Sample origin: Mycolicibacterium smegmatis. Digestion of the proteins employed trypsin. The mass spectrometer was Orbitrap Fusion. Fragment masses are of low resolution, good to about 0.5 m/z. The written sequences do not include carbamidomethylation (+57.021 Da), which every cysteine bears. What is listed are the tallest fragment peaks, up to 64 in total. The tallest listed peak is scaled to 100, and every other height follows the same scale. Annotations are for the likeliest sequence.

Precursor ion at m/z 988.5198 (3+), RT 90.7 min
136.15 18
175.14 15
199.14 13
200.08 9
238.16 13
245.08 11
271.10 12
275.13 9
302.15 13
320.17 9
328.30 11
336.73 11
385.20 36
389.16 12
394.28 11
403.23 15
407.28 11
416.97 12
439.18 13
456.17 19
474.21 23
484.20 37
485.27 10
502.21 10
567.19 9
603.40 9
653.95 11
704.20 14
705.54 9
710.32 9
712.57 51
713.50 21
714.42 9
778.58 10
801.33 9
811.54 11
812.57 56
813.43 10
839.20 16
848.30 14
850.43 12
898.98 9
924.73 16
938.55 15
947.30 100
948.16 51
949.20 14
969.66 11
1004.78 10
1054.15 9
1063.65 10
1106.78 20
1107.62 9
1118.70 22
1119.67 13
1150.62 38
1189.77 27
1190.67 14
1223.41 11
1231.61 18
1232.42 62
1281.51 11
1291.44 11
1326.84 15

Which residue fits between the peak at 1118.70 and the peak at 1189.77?
A residue mass of 71.04, that of alanine (A), matches the observed gap of 71.07.

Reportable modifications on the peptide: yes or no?
Yes, this peptide carries oxidation on M3.

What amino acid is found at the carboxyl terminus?
R, that is, arginine.

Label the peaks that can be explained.
| m/z | ion |
|---|---|
| 175.14 | y1 |
| 389.16 | y3 |
| 712.57 | y6 |
| 811.54 | y7 |
| 924.73 | y8 |
| 1118.70 | y10 |
| 1189.77 | y11 |
| 1326.84 | y12 |
| 812.57 | y15^2+ |
| 848.30 | y16^2+ |
| 947.30 | y18^2+ |
| 1004.78 | y19^2+ |
| 1106.78 | y21^2+ |
| 1150.62 | y22^2+ |
| 1281.51 | y24^2+ |
| 302.15 | b3 |
| 403.23 | b4 |
| 502.21 | b5 |
| 839.20 | y16-H2O^2+ |
| 385.20 | b4-H2O |
| 484.20 | b5-H2O |
| 710.32 | b14-H2O^2+ |
| 1231.61 | b24^2+ or y23^2+ |
| 136.15 | imm(Y) |
| 485.27 | b5-H2O isotope |
| 713.50 | y6 isotope |
| 1119.67 | y10 isotope |
| 1190.67 | y11 isotope |

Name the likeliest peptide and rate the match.
GPM[+15.9949]TVYSGFDPTAPSLHAGHLVPLLTLR [very strong]

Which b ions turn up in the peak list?
b3, b4 and b5.

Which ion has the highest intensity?
m/z 947.30 represents y18^2+, namely the last 18 residues (PTAPSLHAGHLVPLLTLR), charge 2+.

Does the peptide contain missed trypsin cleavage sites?
No site was missed.